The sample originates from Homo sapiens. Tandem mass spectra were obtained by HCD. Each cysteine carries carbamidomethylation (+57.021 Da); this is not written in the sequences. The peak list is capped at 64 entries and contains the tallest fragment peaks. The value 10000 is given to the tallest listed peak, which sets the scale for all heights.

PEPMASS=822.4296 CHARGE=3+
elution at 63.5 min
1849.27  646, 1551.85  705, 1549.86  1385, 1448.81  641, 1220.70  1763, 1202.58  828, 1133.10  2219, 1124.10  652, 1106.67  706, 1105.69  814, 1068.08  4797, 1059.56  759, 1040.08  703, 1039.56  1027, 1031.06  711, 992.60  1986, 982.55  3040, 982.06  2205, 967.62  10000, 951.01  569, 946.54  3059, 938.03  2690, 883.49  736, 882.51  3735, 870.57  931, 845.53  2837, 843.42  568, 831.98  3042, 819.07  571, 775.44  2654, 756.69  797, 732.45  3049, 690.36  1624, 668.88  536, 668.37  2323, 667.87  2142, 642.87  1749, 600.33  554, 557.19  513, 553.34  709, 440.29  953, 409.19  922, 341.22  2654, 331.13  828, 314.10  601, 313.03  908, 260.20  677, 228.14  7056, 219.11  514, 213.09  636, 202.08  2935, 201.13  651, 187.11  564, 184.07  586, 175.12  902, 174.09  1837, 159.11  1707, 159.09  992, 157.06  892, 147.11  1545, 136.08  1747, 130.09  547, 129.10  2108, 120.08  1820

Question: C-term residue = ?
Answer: Residue: lysine (K).

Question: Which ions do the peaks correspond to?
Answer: 147.11 -> y1 +K; 260.20 -> y2 +I; 732.45 -> y6; 845.53 -> y7 +I; 992.60 -> y8 +F; 1105.69 -> y9 +L; 553.34 -> y9++; 1220.70 -> y10 +D; 1448.81 -> y12 +EV; 1549.86 -> y13 +T; 775.44 -> y13++; 831.98 -> y14++ +L; 882.51 -> y15++ +T; 946.54 -> y16++ +Q; 982.06 -> y17++ +A; 1039.56 -> y18++ +D; 1068.08 -> y19++ +G; 202.08 -> b2 +NS; 331.13 -> b3 +E; 129.10 -> y1-H2O; 130.09 -> y1-NH3; 938.03 -> y16-NH3++; 1031.06 -> y18-NH3++; 1059.56 -> y19-NH3++; 1124.10 -> y20-NH3++; 184.07 -> b2-H2O; 314.10 -> b3-NH3; 557.19 -> b6-NH3; 174.09 -> a2; 201.13 -> internal-IS; 120.08 -> Imm-F; 982.55 -> y17++ iso1

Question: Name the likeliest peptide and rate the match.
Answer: NSEGDAQTLTEVDLFISTQRIK
Confidence: 99%

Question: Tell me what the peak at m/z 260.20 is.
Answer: The ion y2 gives the peak at m/z 260.20; it corresponds to the last 2 residues (IK), charge 1+.

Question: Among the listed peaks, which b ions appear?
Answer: b2 and b3.

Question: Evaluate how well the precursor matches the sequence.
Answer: The theoretical m/z is 822.4221, which gives an error of +9.1 ppm.